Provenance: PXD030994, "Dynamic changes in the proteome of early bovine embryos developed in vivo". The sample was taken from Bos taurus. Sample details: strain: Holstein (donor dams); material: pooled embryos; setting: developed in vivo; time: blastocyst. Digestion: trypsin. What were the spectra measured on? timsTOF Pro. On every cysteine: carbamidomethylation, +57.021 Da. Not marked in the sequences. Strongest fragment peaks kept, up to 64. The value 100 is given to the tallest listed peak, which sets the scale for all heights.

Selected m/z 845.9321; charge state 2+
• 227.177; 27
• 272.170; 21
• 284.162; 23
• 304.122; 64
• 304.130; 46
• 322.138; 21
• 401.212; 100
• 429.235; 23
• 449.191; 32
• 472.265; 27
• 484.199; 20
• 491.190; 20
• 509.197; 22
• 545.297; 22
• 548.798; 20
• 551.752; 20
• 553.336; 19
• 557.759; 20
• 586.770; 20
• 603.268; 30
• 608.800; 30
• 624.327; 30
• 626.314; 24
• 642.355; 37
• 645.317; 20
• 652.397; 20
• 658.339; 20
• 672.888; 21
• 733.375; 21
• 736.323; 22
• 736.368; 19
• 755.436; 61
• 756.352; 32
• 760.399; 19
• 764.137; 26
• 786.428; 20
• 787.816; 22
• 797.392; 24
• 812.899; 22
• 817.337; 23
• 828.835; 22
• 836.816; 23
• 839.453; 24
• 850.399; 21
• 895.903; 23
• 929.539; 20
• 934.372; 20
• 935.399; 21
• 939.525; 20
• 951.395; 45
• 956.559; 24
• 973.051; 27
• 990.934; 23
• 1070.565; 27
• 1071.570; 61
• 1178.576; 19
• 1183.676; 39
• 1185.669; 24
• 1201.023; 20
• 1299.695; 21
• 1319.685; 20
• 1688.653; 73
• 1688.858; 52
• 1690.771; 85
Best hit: SSFADIDSLLQIEPR
Estimated confidence: 0.99
Also possible: -
Calculated monoisotopic mass: 1689.8574 Da; Bond coverage: 5 of 14; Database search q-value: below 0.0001; Protein's organism: Bos taurus; Measured neutral mass: 1689.850 Da; Residues the ladder does not order: S1-F3, A4-L9, Q11-I12, P14-R15
Annotated peaks: 401.212 is y3, 755.436 is y6, 304.130 is b3-H2O, 642.355 is y5, 429.235 is internal IDSL, 272.170 is y2, 322.138 is b3